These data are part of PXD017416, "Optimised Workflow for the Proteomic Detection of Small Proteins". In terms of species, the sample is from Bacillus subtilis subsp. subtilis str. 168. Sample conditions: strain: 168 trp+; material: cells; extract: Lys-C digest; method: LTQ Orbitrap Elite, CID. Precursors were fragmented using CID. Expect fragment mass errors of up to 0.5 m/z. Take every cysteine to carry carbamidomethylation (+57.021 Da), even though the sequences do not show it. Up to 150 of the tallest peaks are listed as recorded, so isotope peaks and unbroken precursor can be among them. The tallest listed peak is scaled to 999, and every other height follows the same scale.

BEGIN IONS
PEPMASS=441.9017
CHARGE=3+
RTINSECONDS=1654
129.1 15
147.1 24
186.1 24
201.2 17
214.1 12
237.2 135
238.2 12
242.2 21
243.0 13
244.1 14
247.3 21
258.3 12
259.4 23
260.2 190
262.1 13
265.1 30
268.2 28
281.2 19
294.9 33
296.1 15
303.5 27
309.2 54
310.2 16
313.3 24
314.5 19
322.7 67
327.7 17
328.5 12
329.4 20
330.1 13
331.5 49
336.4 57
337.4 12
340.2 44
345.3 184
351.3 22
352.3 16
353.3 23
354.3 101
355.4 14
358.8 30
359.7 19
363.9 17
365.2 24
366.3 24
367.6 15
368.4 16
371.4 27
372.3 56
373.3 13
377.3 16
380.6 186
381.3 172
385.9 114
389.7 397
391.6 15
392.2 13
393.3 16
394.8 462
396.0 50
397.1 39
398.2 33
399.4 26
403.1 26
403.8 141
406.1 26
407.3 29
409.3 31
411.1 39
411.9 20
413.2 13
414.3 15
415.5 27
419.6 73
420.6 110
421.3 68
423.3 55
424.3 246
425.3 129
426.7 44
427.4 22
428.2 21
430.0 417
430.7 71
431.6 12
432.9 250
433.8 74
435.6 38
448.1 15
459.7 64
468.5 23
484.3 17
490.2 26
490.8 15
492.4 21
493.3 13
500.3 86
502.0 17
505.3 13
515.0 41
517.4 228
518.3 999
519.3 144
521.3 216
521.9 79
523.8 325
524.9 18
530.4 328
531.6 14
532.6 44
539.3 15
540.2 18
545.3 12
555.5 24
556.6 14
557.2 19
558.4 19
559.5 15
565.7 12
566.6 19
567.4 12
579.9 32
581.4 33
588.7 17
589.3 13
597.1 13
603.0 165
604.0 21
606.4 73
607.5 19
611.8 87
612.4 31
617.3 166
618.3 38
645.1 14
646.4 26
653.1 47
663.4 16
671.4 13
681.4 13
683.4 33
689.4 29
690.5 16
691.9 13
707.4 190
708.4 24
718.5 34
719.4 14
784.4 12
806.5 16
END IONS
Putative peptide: TYRANTVEELK, 99%
Chemical formula: C57H94N16O20
Calculated mass: 1322.6830 Da
Precursor mass error: +0.2 ppm
Matched intensity: 45%
Cleavages seen: 9 of 10
Source protein: 3D-(3,5/4)-trihydroxycyclohexane-1,2-dione hydrolase (iolD, P42415)
Protein positions: 565-575
Residues whose order the peaks leave open: none
Annotation:
y1	147.1
y2	260.2
y4	518.3
y5	617.3
y6	718.5
y9++	530.4
y10++	611.8
b2	265.1
b3	421.3
b4	492.4
b5	606.4
b6	707.4
b7++	403.8
y4-H2O	500.3
y9-H2O++	521.3
y10-H2O++	603.0
b6-H2O++	345.3
b7-H2O++	394.8
b9-H2O++	523.8
a2	237.2
b6++ or y9+++	354.3
y4 isotope	519.3
b5 isotope	607.5
y5 isotope	618.3
b6 isotope	708.4
y6 isotope	719.4